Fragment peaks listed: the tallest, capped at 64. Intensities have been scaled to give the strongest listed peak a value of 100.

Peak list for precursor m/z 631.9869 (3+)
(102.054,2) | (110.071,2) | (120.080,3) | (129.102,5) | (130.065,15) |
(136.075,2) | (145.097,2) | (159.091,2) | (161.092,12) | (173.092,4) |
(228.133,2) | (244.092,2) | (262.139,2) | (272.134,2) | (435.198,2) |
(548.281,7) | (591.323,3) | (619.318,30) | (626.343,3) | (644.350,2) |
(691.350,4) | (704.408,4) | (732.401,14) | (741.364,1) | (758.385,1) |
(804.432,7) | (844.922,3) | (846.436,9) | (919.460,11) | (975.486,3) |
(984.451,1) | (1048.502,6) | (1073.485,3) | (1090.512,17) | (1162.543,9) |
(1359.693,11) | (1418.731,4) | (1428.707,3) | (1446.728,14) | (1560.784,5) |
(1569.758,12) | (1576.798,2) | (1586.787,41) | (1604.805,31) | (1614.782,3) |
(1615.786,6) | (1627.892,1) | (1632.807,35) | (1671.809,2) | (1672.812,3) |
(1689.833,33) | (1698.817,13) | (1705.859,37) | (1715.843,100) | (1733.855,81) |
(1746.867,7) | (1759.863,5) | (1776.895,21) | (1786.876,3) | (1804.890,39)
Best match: RDYIALNEDLRSWTAA
Probability: 50%
Lower-ranked matches: RDYLALNEDLRSWTAA (confidence 50%)
Leucine and isoleucine cannot be told apart here.
Annotated peaks, assuming the first: 1715.843 (b14-H2O), 1733.855 (b14), 1804.890 (b15), 1705.859 (a14), 1632.807 (b13), 1604.805 (y14-H2O), 619.318 (b5), 1776.895 (a15), 1090.512 (b9), 732.401 (b6), 1446.728 (b12), 161.092 (y2), 1359.693 (b11), 919.460 (y8), 846.436 (b7), 1162.543 (y10), 804.432 (y7), 548.281 (b4), 1048.502 (y9), 1615.786 (b13-NH3), 173.092 (int(TA)), 691.350 (y6), 704.408 (a6), 1418.731 (a12), 1786.876 (b15-H2O), 1614.782 (b13-H2O), 591.323 (a5), 1428.707 (b12-H2O), 975.486 (b8), 1073.485 (b9-NH3), 136.075 (Imm-Y), 145.097 (int(TA-CO)), 262.139 (y3), 435.198 (b3), 228.133 (int(LN)), 159.091 (Imm-W), 244.092 (int(NE)), 102.054 (Imm-E), 272.134 (b2)

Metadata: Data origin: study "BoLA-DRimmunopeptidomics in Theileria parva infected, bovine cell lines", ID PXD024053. The specimen is from Bos taurus. Protease treatment was omitted before the peptides were measured.